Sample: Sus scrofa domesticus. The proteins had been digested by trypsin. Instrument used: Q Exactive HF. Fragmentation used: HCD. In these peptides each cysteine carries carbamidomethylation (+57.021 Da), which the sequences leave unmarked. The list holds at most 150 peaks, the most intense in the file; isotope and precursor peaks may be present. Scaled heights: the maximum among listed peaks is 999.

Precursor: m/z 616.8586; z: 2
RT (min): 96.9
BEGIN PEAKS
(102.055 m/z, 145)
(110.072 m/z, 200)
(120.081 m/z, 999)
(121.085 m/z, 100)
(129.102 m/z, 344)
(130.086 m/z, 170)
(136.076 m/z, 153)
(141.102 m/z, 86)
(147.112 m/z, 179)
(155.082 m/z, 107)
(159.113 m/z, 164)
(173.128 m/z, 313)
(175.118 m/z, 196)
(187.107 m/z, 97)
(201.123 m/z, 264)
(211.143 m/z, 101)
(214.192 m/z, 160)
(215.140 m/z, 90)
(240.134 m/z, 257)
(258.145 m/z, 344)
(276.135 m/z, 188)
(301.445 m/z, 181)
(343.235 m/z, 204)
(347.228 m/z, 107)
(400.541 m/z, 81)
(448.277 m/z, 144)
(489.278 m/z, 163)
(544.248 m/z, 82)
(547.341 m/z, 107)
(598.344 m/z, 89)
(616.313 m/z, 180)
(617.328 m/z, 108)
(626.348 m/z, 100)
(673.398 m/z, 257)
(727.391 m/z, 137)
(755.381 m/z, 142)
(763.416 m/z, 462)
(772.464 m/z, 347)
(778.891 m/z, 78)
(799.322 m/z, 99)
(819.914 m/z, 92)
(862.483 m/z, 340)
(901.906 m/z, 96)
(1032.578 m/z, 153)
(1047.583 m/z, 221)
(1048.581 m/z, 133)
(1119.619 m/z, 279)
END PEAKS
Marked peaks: y1 +K (147.112), y3 +SL (347.228), y4 +T (448.277), y5 +V (547.341), y7 +TD (763.416), y8 +V (862.483), y10 +GL (1032.578), y11 +S (1119.619), b2 +IS (201.123), b3 +G (258.145), y1-H2O (129.102), y1-NH3 (130.086), b3-H2O (240.134), a2 (173.128)
Call: ISGLVTDVTSLK, very high
Calculated monoisotopic mass: 1231.7024 Da; Mass error: +0.2 ppm; Share of listed intensity explained: 38%; Bond coverage: 9 of 11; Protein match: IKBKB interacting protein (IKBIP, A0A4X1SQH7); Location: 181-192